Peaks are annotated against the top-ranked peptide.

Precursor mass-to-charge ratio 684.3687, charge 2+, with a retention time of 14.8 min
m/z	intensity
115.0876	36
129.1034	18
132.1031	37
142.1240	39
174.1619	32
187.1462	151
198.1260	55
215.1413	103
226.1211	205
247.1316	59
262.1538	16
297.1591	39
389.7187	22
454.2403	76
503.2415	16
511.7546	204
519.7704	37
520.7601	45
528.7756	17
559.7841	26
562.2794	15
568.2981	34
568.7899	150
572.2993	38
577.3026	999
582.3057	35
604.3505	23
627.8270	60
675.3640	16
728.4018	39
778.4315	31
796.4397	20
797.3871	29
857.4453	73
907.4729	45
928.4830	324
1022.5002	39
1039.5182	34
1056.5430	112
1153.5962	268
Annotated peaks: 132.1031 y1, 247.1316 y2, 572.2993 y5, 728.4018 y6, 857.4453 y7, 928.4830 y8, 1056.5430 y9, 528.7756 y9^2+, 1153.5962 y10, 577.3026 y10^2+, 627.8270 y11^2+, 215.1413 b2, 796.4397 b7, 1039.5182 y9-NH3, 519.7704 y9-H2O^2+, 568.2981 y10-H2O^2+, 568.7899 y10-NH3^2+, 778.4315 b7-H2O, 389.7187 b7-H2O^2+, 187.1462 a2, 675.3640 p-H2O^2+, 198.1260 internal PQ-CO, 226.1211 internal PQ, 297.1591 internal PQA, 582.3057 internal PQAER
Assignment: ITPQAERPVEDL - 99%
Mods: none; Formula: C59H98N16O21; Theoretical neutral mass: 1366.7092 Da; Backbone bonds with an ion: 9 of 11; From protein: Alpha-ketoglutarate-dependent sulfonate dioxygenase (JLP1, Q12358); Protein positions: 384-395; Order not fixed by the main ion series: P8-E10

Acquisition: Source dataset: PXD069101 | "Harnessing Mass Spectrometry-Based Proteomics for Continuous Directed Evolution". Sample from Saccharomyces cerevisiae. Experimental condition: method: nano C18 LC, Orbitrap Fusion DDA, label-free. Proteins were proteolysed with trypsin. The method of fragmentation was HCD.